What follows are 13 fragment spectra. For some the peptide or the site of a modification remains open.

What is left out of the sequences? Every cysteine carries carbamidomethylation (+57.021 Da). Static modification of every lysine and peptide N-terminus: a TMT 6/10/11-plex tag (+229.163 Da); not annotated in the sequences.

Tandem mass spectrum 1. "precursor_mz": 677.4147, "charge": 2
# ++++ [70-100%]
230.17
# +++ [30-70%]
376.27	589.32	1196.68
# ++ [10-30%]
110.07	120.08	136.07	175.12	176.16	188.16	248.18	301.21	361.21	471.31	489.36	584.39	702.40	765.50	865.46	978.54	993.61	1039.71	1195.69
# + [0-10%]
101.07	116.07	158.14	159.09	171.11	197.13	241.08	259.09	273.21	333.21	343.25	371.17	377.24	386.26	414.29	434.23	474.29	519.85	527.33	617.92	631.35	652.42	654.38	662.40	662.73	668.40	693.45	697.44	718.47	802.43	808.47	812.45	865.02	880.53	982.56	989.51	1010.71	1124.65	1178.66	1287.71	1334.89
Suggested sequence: MLDLYLK (40%) / MDLLYLK (35%) / something unlisted (25%)
Two adjacent residues could be the other way round.
Peak identities (top candidate): 230.17 cleaved tag | 589.32 b3 | 376.27 y1 | 765.50 y4 | 361.21 b1 | 489.36 y2 | 702.40 b4 | 993.61 y6 | 865.46 b5 | 978.54 b6 | 136.07 imm(Y) | 652.42 y3 | 474.29 b2 | 880.53 y5 | 333.21 a1 | 668.40 prec-18(2+)

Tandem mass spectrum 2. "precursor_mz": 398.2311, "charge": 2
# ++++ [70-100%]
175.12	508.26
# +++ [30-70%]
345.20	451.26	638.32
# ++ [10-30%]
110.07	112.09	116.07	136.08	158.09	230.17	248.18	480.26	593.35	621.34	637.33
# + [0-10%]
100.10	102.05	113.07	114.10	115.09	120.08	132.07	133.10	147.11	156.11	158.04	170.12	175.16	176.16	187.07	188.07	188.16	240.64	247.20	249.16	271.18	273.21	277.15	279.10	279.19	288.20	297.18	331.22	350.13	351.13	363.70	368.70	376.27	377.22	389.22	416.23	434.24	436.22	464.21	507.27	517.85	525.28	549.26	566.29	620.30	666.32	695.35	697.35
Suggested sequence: unassigned

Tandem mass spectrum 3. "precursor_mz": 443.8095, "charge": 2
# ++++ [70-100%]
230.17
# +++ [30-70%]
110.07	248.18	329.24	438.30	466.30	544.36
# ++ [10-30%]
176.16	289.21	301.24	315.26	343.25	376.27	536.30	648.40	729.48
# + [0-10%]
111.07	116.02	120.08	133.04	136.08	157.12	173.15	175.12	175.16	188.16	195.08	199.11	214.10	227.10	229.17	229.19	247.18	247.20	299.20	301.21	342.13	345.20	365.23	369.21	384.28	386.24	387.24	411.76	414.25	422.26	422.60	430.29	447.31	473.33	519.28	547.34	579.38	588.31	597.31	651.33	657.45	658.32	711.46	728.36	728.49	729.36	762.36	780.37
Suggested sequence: not identified

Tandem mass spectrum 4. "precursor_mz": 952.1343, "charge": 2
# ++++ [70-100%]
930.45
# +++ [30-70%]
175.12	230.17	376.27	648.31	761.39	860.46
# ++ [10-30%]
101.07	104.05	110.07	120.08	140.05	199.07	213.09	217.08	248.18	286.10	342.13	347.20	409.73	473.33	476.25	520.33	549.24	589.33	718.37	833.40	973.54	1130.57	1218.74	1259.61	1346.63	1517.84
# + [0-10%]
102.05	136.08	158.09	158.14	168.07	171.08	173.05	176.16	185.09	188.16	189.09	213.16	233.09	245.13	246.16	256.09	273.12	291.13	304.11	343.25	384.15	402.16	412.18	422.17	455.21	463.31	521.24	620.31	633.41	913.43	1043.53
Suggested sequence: unknown

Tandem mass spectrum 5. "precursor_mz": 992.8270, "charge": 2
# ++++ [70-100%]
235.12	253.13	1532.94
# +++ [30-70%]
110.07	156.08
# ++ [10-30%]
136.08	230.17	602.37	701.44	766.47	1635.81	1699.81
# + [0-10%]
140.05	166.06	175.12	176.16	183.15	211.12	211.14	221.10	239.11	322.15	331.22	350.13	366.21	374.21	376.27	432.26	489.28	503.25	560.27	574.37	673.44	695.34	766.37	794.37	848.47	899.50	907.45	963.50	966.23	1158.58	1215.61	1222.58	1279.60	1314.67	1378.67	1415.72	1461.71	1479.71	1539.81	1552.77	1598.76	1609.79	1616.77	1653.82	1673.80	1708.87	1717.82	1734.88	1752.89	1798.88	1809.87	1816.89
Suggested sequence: not identified

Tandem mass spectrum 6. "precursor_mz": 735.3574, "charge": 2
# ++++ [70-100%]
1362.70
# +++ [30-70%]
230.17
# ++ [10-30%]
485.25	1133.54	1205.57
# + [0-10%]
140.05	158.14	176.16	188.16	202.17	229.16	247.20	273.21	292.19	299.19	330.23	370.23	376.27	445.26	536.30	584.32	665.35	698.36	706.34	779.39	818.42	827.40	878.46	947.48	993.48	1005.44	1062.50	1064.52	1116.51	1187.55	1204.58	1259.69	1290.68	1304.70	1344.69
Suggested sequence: no confident match

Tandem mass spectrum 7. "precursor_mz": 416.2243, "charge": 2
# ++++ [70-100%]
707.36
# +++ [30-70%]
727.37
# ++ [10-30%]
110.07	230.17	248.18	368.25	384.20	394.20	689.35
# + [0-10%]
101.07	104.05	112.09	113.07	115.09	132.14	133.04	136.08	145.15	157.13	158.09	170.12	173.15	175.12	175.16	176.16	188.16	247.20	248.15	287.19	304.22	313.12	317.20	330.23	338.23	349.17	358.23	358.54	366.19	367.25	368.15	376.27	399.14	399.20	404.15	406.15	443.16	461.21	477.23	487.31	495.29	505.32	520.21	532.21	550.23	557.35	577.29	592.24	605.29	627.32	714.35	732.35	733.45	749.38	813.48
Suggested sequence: no reliable match

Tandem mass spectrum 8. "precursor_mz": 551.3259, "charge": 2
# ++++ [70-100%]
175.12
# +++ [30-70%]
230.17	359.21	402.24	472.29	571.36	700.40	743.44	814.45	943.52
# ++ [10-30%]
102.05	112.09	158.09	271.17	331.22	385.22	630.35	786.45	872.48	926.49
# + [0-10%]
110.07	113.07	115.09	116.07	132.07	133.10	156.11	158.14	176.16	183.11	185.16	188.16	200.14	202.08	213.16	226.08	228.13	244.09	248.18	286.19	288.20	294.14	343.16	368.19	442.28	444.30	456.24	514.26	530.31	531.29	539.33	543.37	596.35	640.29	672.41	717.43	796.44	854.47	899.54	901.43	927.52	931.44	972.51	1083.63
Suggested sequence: ELIDNLR (25%) / ELLDNLR (25%) / something unlisted (50%)
These differ only by I and L, which have the same mass.
Peak identities (top candidate): 175.12 y1 | 814.45 b5 | 700.40 b4 | 472.29 b2 | 359.21 b1 | 230.17 cleaved tag | 743.44 y6 | 402.24 y3 | 158.09 y1-17 | 331.22 a1 | 385.22 y3-17 | 630.35 y5 | 112.09 imm(R-17) | 271.17 y2-17 | 102.05 imm(E) | 786.45 a5 | 288.20 y2 | 444.30 a2 | 200.14 NL-28 internal | 672.41 a4 | 228.13 NL internal | 927.52 b6 | 899.54 a6 | 343.16 IDN internal | 796.44 b5-18 | 456.24 LIDN internal

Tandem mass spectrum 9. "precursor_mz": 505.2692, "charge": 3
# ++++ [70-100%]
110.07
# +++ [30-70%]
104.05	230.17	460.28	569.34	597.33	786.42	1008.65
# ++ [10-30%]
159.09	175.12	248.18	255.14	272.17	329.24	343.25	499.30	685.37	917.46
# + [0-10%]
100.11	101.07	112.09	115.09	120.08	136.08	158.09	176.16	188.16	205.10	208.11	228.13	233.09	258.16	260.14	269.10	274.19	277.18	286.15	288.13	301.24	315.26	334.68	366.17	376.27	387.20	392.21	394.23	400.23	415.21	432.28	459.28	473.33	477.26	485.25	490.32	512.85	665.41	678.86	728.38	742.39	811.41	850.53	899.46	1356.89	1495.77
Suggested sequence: VMHMTWVQPR (99%)
Peak identities: 110.07 imm(H) | 460.28 b2 | 597.33 b3 | 230.17 cleaved tag | 786.42 y6 | 104.05 imm(M) | 569.34 a3 | 329.24 b1 | 685.37 y5 | 499.30 y4 | 255.14 y2-17 | 175.12 y1 | 159.09 imm(W) | 272.17 y2 | 917.46 y7 | 301.24 a1 | 288.13 TW internal | 811.41 b5-18 | 728.38 b4 | 400.23 y3 | 415.21 b5(2+) | 158.09 y1-17 | 260.14 TW-28 internal | 432.28 a2 | 258.16 WV-28 internal | 269.10 MH internal | 899.46 y7-18 | 334.68 y5-17(2+) | 101.07 imm(Q) | 228.13 VQ internal | 233.09 MT internal | 112.09 imm(R-17) | 205.10 MT-28 internal | 387.20 TWV internal | 286.15 WV internal

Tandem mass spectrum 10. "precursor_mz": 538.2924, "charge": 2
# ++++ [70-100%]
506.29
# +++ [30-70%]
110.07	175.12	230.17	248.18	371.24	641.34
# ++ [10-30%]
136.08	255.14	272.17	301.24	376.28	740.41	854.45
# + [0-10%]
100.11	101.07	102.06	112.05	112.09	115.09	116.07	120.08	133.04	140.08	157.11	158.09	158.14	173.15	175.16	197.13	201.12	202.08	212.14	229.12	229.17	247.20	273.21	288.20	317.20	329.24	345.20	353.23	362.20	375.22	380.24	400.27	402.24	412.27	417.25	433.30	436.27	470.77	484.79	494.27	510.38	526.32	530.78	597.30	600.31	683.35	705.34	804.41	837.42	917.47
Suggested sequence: VM[+15.9949]NDVPR (70%) / something unlisted (30%)
Peak identities: 506.29 prec-64(2+) | 230.17 cleaved tag | 641.34 b4-64 | 371.24 y3 | 175.12 y1 | 301.24 a1 | 255.14 y2-17 | 740.41 b5-64 | 272.17 y2 | 705.34 b4 | 112.09 imm(R-17) | 158.09 y1-17 | 329.24 b1 | 683.35 y6-64 | 157.11 y1-18 | 804.41 b5 | 526.32 b3-64 | 600.31 y5 | 412.27 b2-64 | 353.23 y3-18

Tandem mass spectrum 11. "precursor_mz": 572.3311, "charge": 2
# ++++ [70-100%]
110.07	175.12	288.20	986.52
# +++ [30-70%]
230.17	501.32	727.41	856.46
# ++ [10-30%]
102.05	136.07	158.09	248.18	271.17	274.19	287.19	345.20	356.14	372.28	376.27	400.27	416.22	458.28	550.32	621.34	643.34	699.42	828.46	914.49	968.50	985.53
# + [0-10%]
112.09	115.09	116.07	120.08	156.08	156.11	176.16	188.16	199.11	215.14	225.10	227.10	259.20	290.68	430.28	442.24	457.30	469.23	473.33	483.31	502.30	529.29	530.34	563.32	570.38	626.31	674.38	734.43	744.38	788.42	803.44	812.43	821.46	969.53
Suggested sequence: GLTPEEIR (80%) / something unlisted (20%)
Peak identities: 288.20 y2 | 175.12 y1 | 856.46 b6 | 230.17 cleaved tag | 501.32 b3 | 727.41 b5 | 158.09 y1-17 | 400.27 b2 | 828.46 a6 | 102.05 imm(E) | 287.19 b1 | 643.34 y5 | 271.17 y2-17 | 356.14 PEE internal | 372.28 a2 | 699.42 a5 | 473.33 a3 | 227.10 PE internal | 112.09 imm(R-17) | 744.38 y6 | 626.31 y5-17 | 483.31 b3-18 | 215.14 LT internal | 563.32 prec-18(2+) | 259.20 a1 | 199.11 TP internal | 469.23 PEEI internal

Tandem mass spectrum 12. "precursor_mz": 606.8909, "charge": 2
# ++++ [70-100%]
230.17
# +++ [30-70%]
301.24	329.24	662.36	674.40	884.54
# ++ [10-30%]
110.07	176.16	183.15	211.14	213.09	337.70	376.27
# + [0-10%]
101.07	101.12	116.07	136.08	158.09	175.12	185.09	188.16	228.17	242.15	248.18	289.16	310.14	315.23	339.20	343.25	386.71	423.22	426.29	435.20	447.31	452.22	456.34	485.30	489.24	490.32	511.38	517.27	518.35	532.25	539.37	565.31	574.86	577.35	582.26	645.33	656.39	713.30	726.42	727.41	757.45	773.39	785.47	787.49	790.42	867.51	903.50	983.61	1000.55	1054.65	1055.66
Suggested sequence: VPLPSNK (95%)
Peak identities: 230.17 cleaved tag | 674.40 y4 | 329.24 b1 | 884.54 y6 | 301.24 a1 | 183.15 PL-28 internal | 211.14 PL internal | 376.27 y1 | 337.70 y4(2+) | 185.09 PS internal | 490.32 y2 | 539.37 b3 | 787.49 y5 | 577.35 y3 | 511.38 a3 | 426.29 b2 | 656.39 y4-18 | 867.51 y6-17

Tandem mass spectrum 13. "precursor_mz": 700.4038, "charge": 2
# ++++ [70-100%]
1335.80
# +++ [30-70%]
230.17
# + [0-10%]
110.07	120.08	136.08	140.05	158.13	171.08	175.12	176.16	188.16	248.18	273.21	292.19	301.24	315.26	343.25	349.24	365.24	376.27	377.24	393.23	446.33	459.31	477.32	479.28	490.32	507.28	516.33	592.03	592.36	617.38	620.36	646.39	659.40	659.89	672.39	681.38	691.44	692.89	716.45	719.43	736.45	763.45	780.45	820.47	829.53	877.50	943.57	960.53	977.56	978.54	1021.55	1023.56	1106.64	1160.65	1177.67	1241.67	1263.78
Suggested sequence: YNLVTGM[+15.9949]K (95%)
Peak identities: 230.17 cleaved tag | 617.38 y4-64 | 719.43 b4 | 620.36 b3 | 507.28 b2 | 376.27 y1 | 393.23 b1 | 716.45 y5-64 | 592.36 a3 | 516.33 y3-64 | 365.24 a1 | 943.57 y7-64 | 829.53 y6-64 | 820.47 b5 | 681.38 y4 | 877.50 b6 | 136.08 imm(Y) | 479.28 a2 | 459.31 y2-64 | 780.45 y5 | 960.53 b7-64

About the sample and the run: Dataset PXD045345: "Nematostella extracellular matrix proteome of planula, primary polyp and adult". Source organism: Nematostella vectensis. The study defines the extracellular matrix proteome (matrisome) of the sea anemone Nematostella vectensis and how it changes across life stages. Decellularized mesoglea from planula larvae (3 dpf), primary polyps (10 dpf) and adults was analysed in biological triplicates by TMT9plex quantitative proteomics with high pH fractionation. The sample was digested using trypsin. What were the spectra measured on? Q Exactive.